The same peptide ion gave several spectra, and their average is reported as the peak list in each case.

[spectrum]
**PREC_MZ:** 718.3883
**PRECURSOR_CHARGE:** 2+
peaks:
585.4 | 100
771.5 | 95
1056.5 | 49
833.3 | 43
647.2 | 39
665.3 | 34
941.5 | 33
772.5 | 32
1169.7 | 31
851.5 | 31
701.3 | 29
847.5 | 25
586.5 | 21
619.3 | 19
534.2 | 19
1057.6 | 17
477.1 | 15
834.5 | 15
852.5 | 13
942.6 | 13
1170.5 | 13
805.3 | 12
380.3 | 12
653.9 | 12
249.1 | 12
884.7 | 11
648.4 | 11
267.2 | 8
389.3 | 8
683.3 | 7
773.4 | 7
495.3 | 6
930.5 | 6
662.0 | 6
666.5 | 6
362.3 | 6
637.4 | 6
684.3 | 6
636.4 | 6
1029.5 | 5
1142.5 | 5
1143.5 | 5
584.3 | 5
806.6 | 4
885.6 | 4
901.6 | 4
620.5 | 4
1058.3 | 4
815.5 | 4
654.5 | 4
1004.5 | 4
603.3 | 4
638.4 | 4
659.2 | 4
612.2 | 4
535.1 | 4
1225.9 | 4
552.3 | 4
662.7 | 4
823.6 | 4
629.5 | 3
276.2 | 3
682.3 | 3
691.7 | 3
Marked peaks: b2-H2O at 249.1; b2 at 267.2; y2 at 276.2; b3-H2O at 362.3; b3 at 380.3; y3 at 389.3; b4-H2O at 477.1; b4 at 495.3; b5-H2O at 534.2; b5-H2O M+1 at 535.1; b5 at 552.3; y5 at 585.4; y5 M+1 at 586.5; a6 at 637.4; b6-H2O at 647.2; y11²⁺ at 653.9; b6 at 665.3; y6 at 771.5; y6 M+1 at 772.5; b7-H2O at 833.3; b7 at 851.5; b7 M+1 at 852.5; y7 at 884.7; y7 M+1 at 885.6; b8-H2O at 930.5; y8 at 941.5; y8 M+1 at 942.6; b9-H2O at 1029.5; y9 at 1056.5; y9 M+1 at 1057.6; b10-H2O at 1142.5; b10-H2O M+1 at 1143.5; y10 at 1169.7; y10 M+1 at 1170.5
Ranked matches: {"EHIDGLWPVLTR": "high, 99%"}
Mods: none
Elemental formula: C66H102N18O18
Explained intensity: 77%
Source protein: Periplasmic trehalase (treA, P13482)
Position in protein: 117-128
Organism: Escherichia coli
Residues the ladder does not order: P8-V9, T11-R12

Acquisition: Biological source: Escherichia coli. Precursor fragmentation: CID. The fragment scans are low resolution (about ±0.5 m/z).